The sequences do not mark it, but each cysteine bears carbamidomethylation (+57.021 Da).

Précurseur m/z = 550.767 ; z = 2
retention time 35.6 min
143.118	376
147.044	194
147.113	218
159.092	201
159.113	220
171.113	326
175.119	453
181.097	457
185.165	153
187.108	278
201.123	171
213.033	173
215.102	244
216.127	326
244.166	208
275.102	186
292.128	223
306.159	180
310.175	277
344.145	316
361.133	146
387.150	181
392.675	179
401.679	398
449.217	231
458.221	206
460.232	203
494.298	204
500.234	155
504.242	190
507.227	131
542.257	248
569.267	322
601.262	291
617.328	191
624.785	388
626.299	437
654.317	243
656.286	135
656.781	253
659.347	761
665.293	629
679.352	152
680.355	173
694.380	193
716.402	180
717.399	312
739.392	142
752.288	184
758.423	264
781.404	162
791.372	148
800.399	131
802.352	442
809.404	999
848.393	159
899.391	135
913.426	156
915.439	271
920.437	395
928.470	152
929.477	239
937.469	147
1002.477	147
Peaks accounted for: 147.113 y1, 275.102 b2-NH3, 292.128 b2, 310.175 y2, 387.150 int(DAEA), 460.232 y8-H2O²⁺, 494.298 y4, 542.257 precursor-NH3²⁺, 694.380 y6, 791.372 b7, 809.404 y7, 920.437 y8-NH3, 937.469 y8
Likeliest peptide: YQDAEALYK, high
PTMs: none
Chemical formula: C50H73N11O17
Calculated monoisotopic mass: 1099.5186 Da
Explained intensity: 22%
Protein match: Kinesin light chain (KLC2, A0AAA9S260)
Taxon: Bos taurus
Neutral mass: 1099.519 Da
Residues whose order the peaks leave open: A4-E5, A6-L7

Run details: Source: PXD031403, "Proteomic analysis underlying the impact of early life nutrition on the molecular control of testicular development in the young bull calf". The sample material stems from Bos taurus. Experimental condition: material: testes parenchyma. Peptides were generated by digestion with trypsin. The instrument was Q Exactive, and the fragmentation method was HCD.